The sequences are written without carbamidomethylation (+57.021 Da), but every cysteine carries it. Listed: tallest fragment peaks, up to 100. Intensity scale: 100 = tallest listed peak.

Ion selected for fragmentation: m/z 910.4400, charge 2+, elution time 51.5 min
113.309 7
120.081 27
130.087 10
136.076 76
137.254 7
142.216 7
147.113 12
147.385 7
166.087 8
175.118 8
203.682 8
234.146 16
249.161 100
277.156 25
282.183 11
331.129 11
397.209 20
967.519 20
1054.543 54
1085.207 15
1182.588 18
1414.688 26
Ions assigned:
- 130.087: y1-NH3
- 136.076: imm(Y)
- 147.113: y1
- 234.146: y2
- 249.161: a2
- 277.156: b2
- 397.209: y3
- 967.519: y8
- 1054.543: y9
- 1414.688: y12
Possible identities:
1. YLETMQSSLEQLYSK (0.99)
Elemental formula: C80H126N18O28S
Monoisotopic mass: 1818.8710 Da
Precursor mass error: -3.0 ppm
Bond coverage: 7 of 14
Source protein: DNA polymerase subunit gamma-2 (POLG2, Q9UHN1)
Taxon: Homo sapiens
Measured neutral mass: 1818.865 Da

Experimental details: Origin (species): Homo sapiens. Peptides were fragmented with HCD.